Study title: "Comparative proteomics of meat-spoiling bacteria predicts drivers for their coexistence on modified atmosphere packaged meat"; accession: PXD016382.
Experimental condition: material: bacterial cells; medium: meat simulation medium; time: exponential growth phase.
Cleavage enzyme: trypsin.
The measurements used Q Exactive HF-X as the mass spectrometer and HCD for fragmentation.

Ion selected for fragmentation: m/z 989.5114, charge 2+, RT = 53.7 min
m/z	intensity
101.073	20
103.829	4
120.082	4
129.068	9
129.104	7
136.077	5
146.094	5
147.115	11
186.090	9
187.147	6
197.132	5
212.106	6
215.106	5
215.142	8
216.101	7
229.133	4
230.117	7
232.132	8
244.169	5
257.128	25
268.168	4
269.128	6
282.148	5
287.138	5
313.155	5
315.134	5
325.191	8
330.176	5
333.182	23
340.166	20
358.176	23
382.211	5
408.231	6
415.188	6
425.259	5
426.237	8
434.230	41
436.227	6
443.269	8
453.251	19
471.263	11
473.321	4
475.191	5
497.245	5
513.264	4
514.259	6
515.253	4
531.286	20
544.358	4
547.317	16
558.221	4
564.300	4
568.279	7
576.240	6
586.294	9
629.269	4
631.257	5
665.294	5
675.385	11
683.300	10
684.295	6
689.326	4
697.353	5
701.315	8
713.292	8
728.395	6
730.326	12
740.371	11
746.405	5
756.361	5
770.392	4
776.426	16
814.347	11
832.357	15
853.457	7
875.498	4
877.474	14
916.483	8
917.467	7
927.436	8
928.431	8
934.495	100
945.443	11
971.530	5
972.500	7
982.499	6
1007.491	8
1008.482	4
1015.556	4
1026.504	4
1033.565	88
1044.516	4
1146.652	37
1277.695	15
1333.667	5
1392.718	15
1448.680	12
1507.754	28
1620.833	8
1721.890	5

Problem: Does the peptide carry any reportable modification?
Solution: Yes. Modification entry: deamidation on N6.

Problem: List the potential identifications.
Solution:
- AGQTLN(+0.98)DMIVGTTQITGEK, probability 99%

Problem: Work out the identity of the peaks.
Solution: 147.115 y1; 333.182 y3; 434.230 y4; 547.317 y5; 776.426 y7; 877.474 y8; 934.495 y9; 1033.565 y10; 1146.652 y11; 1277.695 y12; 1392.718 y13; 1507.754 y14; 1620.833 y15; 1721.890 y16; 129.068 b2; 257.128 b3; 358.176 b4; 471.263 b5; 586.294 b6; 701.315 b7; 832.357 b8; 945.443 b9; 1044.516 b10; 129.104 y1-H2O; 916.483 y9-H2O; 917.467 y9-NH3; 1015.556 y10-H2O; 340.166 b4-H2O; 453.251 b5-H2O; 568.279 b6-H2O; 684.295 b7-NH3; 814.347 b8-H2O; 927.436 b9-H2O; 1026.504 b10-H2O; 101.073 a2; 229.133 a3; 443.269 a5; 186.090 internal GQ; 187.147 internal TL-CO; 197.132 internal TL-H2O; 212.106 internal QT-H2O; 215.142 internal TL; 230.117 internal QT; 269.128 internal GQT-H2O; 287.138 internal GQT; 475.191 internal LN(+0.98)DM